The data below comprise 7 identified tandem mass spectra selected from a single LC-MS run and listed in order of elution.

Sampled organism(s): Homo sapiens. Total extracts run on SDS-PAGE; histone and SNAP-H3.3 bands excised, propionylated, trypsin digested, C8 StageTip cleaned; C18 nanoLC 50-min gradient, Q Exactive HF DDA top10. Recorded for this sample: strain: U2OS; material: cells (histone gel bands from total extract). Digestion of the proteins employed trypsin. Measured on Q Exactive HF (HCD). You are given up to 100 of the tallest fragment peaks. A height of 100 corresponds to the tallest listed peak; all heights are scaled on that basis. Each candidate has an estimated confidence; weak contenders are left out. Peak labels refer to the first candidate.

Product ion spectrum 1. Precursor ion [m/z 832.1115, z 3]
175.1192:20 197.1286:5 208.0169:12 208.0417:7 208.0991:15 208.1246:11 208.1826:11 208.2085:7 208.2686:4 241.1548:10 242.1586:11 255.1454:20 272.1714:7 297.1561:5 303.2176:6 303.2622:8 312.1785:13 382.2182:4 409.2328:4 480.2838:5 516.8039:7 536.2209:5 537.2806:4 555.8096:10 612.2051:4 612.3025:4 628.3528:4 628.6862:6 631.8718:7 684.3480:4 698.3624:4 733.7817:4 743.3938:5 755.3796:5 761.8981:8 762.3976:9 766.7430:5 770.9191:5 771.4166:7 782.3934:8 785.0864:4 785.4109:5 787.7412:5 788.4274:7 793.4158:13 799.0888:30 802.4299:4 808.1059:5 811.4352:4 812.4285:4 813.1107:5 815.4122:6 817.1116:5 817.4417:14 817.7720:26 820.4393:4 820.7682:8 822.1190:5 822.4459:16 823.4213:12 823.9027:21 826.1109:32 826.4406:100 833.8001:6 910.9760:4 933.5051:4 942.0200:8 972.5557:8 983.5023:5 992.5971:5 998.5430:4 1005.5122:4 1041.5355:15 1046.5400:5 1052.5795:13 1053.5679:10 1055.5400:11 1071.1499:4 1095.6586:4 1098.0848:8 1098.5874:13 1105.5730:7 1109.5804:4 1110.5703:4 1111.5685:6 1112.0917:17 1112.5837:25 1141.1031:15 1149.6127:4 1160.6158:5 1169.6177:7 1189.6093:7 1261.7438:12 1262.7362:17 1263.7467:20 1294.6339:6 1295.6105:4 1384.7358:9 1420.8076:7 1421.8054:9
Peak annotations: 175.1192: y1; 197.1286: b2; 255.1454: y2-NH3; 272.1714: y2; 297.1561: int PAQ; 555.8096: b10++; 612.3025: b6; 684.3480: y11-NH3++; 761.8981: b13++; 762.3976: y12-NH3++; 766.7430: y19+++; 770.9191: y12++; 771.4166: y7-NH3; 788.4274: y7; 799.0888: y20+++; 826.1109: precursor-H2O+++; 826.4406: precursor-NH3+++; 910.9760: b15++; 933.5051: y15-NH3++; 942.0200: y15++; 972.5557: y8; 1041.5355: y17-NH3++; 1046.5400: b18-H2O++; 1055.5400: b18++; 1105.5730: y18-NH3++; 1112.0917: b19++; 1112.5837: b19++ isotope; 1141.1031: y19-NH3++; 1149.6127: y19++; 1160.6158: b20++; 1189.6093: y20-NH3++; 1384.7358: y11
Plausible peptides:
#1 VPAQSESVRRPWEK[Propionyl]NSTTLPR 90%
Cleavages seen: 11 of 20; Organism: Homo sapiens

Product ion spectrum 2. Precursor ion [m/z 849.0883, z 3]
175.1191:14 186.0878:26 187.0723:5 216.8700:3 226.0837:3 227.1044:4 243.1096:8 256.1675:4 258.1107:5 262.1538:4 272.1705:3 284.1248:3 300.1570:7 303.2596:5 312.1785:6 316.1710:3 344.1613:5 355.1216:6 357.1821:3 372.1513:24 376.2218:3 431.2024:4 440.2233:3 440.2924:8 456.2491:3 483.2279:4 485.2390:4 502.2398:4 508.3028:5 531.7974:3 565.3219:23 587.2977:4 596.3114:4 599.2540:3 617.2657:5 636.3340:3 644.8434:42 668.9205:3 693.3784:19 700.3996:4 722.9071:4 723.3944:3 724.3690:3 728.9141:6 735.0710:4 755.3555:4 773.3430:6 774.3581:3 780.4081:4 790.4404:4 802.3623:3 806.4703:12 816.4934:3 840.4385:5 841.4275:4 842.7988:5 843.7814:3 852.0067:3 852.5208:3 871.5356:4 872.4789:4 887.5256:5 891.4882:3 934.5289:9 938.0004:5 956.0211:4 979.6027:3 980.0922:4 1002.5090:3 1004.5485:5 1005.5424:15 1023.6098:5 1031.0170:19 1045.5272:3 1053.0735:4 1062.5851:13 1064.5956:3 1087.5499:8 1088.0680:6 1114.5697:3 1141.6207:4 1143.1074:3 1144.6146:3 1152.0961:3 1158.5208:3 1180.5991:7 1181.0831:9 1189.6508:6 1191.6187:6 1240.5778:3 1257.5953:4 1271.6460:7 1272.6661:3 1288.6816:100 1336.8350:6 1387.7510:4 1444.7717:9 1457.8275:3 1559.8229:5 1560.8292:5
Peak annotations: 175.1191: y1; 186.0878: b2; 187.0723: int GE; 226.0837: b3-NH3; 227.1044: int PE; 243.1096: b3; 258.1107: int AGE; 284.1248: int PEG; 300.1570: int K[Propionyl]D; 312.1785: y2; 316.1710: int MK[Propionyl]; 355.1216: b4-NH3; 372.1513: b4; 456.2491: int K[Propionyl]DGV; 485.2390: b5; 508.3028: y4; 531.7974: y10++; 565.3219: y5; 596.3114: y11++; 636.3340: y12-NH3++; 644.8434: y12++; 693.3784: y6; 780.4081: y15++; 806.4703: y7; 934.5289: y8; 1002.5090: y18++; 1031.0170: y19++; 1062.5851: y10; 1087.5499: y20++; 1152.0961: y21++; 1158.5208: b11; 1180.5991: y22++; 1191.6187: y11; 1257.5953: b12; 1271.6460: y12-NH3; 1288.6816: y12; 1387.7510: y13; 1444.7717: y14; 1559.8229: y15; 1560.8292: y15 isotope
Plausible peptides:
#1 NAGEIGEMK[Propionyl]DGVPEGAQLQGPVHR 90%
Cleavages seen: 18 of 23; Organism: Homo sapiens

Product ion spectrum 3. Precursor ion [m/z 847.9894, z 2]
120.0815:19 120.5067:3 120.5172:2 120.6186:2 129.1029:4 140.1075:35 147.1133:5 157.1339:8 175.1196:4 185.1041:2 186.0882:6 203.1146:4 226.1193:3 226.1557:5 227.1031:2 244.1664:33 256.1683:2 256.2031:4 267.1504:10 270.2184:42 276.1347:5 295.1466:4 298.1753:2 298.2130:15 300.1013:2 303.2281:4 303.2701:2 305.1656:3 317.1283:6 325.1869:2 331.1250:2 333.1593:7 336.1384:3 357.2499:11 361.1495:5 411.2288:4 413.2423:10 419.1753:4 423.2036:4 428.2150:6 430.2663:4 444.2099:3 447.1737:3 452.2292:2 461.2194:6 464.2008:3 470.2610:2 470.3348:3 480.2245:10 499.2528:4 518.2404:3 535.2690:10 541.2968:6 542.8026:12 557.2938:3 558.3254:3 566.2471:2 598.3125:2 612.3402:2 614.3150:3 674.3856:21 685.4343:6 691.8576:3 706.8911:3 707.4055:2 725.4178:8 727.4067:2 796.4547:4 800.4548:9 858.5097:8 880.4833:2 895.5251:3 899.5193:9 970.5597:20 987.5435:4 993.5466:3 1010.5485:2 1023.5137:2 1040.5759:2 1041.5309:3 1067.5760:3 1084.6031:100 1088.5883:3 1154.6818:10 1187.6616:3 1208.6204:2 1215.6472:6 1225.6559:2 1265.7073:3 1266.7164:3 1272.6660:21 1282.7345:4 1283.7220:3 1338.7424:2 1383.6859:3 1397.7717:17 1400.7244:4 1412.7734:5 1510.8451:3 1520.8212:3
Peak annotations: 129.1029: y1-H2O; 147.1133: y1; 157.1339: a1; 226.1557: y2-H2O; 244.1664: y2; 270.2184: a2; 298.2130: b2; 331.1250: int DSQ; 357.2499: y3; 413.2423: b3; 428.2150: int DQK[Propionyl]; 444.2099: int DSQI; 470.2610: int K[Propionyl]AVD; 470.3348: y4; 499.2528: int DQK[Propionyl]A; 541.2968: b4; 685.4343: y6; 707.4055: b5-H2O; 725.4178: b5; 796.4547: b6; 800.4548: y7; 895.5251: b7; 899.5193: y8; 970.5597: y9; 1010.5485: b8; 1154.6818: y10; 1208.6204: b10-NH3; 1225.6559: b10; 1265.7073: y11-NH3; 1266.7164: y11-NH3 isotope; 1282.7345: y11; 1338.7424: b11; 1397.7717: y12; 1510.8451: y13
Plausible peptides:
#1 K[Propionyl]IDQK[Propionyl]AVDSQILPK 90%
Cleavages seen: 12 of 13; Organism: Homo sapiens

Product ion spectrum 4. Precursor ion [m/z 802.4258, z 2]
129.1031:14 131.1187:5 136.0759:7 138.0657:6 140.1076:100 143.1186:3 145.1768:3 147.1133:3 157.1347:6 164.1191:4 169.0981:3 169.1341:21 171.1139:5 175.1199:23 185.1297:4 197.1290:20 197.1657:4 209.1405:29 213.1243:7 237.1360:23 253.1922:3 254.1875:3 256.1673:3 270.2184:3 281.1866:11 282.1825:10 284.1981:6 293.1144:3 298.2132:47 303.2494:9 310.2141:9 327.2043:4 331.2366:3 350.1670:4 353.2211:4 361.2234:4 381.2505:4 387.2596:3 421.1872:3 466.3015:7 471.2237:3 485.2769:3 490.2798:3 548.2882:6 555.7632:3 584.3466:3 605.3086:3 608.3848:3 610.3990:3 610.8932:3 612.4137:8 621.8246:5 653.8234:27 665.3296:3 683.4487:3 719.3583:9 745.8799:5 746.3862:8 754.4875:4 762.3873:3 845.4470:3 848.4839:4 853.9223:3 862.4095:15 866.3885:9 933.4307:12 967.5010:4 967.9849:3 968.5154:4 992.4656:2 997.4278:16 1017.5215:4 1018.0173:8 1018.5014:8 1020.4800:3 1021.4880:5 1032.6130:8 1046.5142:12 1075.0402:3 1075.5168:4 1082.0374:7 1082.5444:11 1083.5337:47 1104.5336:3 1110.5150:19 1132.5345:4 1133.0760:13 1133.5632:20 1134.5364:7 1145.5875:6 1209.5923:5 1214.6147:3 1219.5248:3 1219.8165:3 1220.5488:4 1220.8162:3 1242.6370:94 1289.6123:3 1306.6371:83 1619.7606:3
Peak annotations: 175.1199: y1; 270.2184: a2; 281.1866: b2-NH3; 298.2132: b2; 310.2141: int PVL; 361.2234: b6-NH3++; 381.2505: int K[Propionyl]PV; 421.1872: y3; 555.7632: y8++; 605.3086: y4; 621.8246: y10-CH4SO++; 653.8234: y10++; 719.3583: y5; 745.8799: y11++; 746.3862: y11++ isotope; 866.3885: y6; 933.4307: y7-CH4SO; 997.4278: y7; 1046.5142: y8-CH4SO; 1110.5150: y8; 1145.5875: y9-CH4SO; 1209.5923: y9; 1242.6370: y10-CH4SO; 1289.6123: y10-NH3; 1306.6371: y10
Plausible peptides:
#1 IK[Propionyl]PVLMM[Oxidation]NK[Propionyl]MDR 85%
Cleavages seen: 10 of 11; Organism: Homo sapiens

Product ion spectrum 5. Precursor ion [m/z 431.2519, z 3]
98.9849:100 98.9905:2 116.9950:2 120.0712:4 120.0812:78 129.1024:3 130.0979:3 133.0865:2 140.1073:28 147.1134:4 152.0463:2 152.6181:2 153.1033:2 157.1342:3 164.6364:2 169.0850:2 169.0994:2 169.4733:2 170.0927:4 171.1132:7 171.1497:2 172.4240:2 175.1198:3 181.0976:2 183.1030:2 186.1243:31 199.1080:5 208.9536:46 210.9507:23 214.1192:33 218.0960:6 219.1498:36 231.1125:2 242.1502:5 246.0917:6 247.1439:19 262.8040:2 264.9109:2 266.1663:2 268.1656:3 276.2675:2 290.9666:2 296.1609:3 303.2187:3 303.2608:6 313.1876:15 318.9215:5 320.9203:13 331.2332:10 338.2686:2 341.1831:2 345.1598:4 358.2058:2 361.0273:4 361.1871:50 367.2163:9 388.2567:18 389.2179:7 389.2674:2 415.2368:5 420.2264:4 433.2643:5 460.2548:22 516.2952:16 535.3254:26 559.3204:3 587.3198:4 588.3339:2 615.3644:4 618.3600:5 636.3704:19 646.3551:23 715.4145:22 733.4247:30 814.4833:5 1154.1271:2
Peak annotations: 120.0812: imm F; 129.1024: y1-H2O; 147.1134: y1; 171.1132: int PT-CO; 181.0976: int PT-H2O; 186.1243: int VN-CO; 199.1080: int PT; 214.1192: int VN; 219.1498: a2; 242.1502: int GK[Propionyl]; 247.1439: b2; 268.1656: y4++; 313.1876: int VNV; 331.2332: y2; 358.2058: y6-H2O++; 361.1871: b3; 367.2163: y6++; 388.2567: y3; 389.2179: int FGK[Propionyl]; 460.2548: b4; 535.3254: y4; 559.3204: b5; 587.3198: int PTFGK[Propionyl]; 618.3600: y5-H2O; 636.3704: y5; 715.4145: y6-H2O; 733.4247: y6; 814.4833: y7-H2O
Plausible peptides:
#1 FVNVVPTFGK[Propionyl]K 90%
Cleavages seen: 9 of 10; Organism: Homo sapiens

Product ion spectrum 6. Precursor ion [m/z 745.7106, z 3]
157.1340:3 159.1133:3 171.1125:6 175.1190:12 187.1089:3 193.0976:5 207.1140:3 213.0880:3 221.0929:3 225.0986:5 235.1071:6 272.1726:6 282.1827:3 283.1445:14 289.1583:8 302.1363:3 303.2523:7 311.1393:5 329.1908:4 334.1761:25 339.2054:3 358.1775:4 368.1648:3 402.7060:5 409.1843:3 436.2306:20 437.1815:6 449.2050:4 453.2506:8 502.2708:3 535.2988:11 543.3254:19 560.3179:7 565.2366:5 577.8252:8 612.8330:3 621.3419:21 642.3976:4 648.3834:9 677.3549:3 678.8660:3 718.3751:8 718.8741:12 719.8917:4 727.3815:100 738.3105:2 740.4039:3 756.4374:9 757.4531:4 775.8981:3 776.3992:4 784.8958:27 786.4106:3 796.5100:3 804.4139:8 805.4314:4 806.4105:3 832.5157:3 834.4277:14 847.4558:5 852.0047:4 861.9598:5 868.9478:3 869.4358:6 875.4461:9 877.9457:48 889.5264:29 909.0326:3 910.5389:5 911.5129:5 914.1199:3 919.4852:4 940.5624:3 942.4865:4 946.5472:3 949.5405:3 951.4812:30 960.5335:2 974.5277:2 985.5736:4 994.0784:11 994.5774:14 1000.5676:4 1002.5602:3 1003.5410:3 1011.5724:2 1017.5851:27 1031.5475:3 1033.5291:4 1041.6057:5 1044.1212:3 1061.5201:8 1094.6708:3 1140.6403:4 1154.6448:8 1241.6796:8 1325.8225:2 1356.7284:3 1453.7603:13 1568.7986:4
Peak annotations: 159.1133: int SV-CO; 171.1125: b2; 175.1190: y1; 187.1089: int SV; 193.0976: int GY-CO; 207.1140: int FS-CO; 213.0880: int DP; 221.0929: int GY; 225.0986: int SH; 235.1071: int FS; 283.1445: int YF-CO; 302.1363: int SVD; 311.1393: int YF; 334.1761: b3; 436.2306: y3; 437.1815: int PDSH; 449.2050: int FSVD; 535.2988: y4; 565.2366: int PDSHQ; 577.8252: y9++; 612.8330: y10-NH3++; 621.3419: y10++; 648.3834: y5; 718.3751: y12-H2O++; 718.8741: y12-NH3++; 727.3815: y12++; 784.8958: y13++; 834.4277: y14++; 868.9478: y15-H2O++; 869.4358: y15-NH3++; 877.9457: y15++; 889.5264: y7; 951.4812: y16++; 1000.5676: y8-NH3; 1017.5851: y8; 1061.5201: y18++; 1154.6448: y9; 1241.6796: y10; 1453.7603: y12
Plausible peptides:
#1 LGYFSVDPDSHQGK[Propionyl]LVFNR 90%
Cleavages seen: 15 of 18; Organism: Homo sapiens

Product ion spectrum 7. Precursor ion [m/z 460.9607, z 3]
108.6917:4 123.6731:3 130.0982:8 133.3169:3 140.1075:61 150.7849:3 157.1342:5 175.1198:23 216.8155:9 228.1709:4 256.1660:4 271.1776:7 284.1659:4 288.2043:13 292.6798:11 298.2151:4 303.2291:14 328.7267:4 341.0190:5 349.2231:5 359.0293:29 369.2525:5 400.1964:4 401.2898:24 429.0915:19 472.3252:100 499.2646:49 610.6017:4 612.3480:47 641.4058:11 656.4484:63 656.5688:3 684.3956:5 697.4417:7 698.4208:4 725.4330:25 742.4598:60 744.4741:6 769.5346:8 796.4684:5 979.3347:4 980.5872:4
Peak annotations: 175.1198: y1; 228.1709: int K[Propionyl]A-CO; 256.1660: int K[Propionyl]A; 271.1776: y2-NH3; 288.2043: y2; 298.2151: int LK[Propionyl]; 328.7267: y5++; 369.2525: int LK[Propionyl]A; 400.1964: int GRAD; 401.2898: y3; 472.3252: y4; 499.2646: b5; 612.3480: b6; 641.4058: y11++; 656.4484: y5; 697.4417: a7; 725.4330: b7; 769.5346: y6; 980.5872: b9
Plausible peptides:
#1 VGRADILK[Propionyl]ALIR 90%
Cleavages seen: 8 of 11; Organism: Homo sapiens